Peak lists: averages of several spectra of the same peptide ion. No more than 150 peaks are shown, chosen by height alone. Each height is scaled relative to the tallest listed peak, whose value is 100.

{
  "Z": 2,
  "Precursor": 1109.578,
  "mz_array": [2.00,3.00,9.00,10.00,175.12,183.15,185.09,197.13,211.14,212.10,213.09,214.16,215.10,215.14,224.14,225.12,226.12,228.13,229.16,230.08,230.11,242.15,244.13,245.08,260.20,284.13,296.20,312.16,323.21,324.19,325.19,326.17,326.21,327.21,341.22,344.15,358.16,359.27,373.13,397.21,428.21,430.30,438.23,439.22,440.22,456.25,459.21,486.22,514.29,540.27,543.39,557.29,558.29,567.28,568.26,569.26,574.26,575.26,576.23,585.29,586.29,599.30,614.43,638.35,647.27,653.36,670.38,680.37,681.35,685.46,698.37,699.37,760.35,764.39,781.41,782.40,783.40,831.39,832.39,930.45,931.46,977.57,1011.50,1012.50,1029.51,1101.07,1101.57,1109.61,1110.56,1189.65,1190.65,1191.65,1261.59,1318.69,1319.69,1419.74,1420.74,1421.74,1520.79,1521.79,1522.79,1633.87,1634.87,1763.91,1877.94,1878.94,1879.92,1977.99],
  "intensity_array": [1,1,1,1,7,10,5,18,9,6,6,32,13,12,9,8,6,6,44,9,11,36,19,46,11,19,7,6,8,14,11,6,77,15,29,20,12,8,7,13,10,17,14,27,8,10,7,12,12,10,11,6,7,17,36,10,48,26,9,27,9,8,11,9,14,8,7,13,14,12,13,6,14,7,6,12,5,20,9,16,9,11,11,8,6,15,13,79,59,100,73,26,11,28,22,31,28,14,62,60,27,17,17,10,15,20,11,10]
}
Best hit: QLVDEITTEPDYEAALAVLK (prob. 0.99)
Modifications: none; Monoisotopic mass: 2217.1416 Da; Intensity explained: 65%; Source protein: Thiol peroxidase (tpx, P0A862); Location: 148-167; Order not fixed by the main ion series: Q1-L2, P10-D11, Y12-E13, L19-K20
Peak annotations: [(260.20, "y2+"), (359.27, "y3+"), (430.30, "y4+"), (543.39, "y5+"), (614.43, "y6+"), (685.46, "y7+"), (977.57, "y9+"), (1189.65, "y11+"), (1318.69, "y12+"), (1419.74, "y13+"), (1520.79, "y14+"), (1633.87, "y15+"), (1877.94, "y17+"), (242.15, "b2+"), (341.22, "b3+"), (456.25, "b4+"), (585.29, "b5+"), (698.37, "b6+"), (1029.51, "b9+"), (224.14, "b2-H2O+"), (225.12, "b2-NH3+"), (323.21, "b3-H2O+"), (324.19, "b3-NH3+"), (438.23, "b4-H2O+"), (439.22, "b4-NH3+"), (567.28, "b5-H2O+"), (568.26, "b5-NH3+"), (680.37, "b6-H2O+"), (681.35, "b6-NH3+"), (781.41, "b7-H2O+"), (782.40, "b7-NH3+"), (1011.50, "b9-H2O+"), (214.16, "a2+"), (557.29, "a5+"), (670.38, "a6+"), (1101.07, "precursor-NH3++"), (185.09, "PD-CO internal"), (197.13, "IT-H2O internal"), (213.09, "PD internal"), (215.10, "VD internal"), (215.14, "IT internal"), (245.08, "DE internal"), (327.21, "AALA internal"), (344.15, "VDE internal"), (358.16, "DEI internal"), (459.21, "DEIT internal"), (576.23, "PDYEA internal"), (647.27, "PDYEAA internal"), (440.22, "b4-NH3+ isotope"), (569.26, "b5-NH3+ isotope"), (586.29, "b5+ isotope"), (699.37, "b6+ isotope"), (783.40, "b7-NH3+ isotope"), (1012.50, "b9-H2O+ isotope"), (1101.57, "precursor-NH3++ isotope"), (1190.65, "y11+ isotope"), (1191.65, "y11+ 2nd isotope"), (1319.69, "y12+ isotope"), (1420.74, "y13+ isotope"), (1421.74, "y13+ 2nd isotope"), (1521.79, "y14+ isotope"), (1522.79, "y14+ 2nd isotope"), (1634.87, "y15+ isotope"), (1878.94, "y17+ isotope"), (1879.92, "y17+ 2nd isotope")]

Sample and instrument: This sample is of Escherichia coli origin. The data were collected using HCD fragmentation.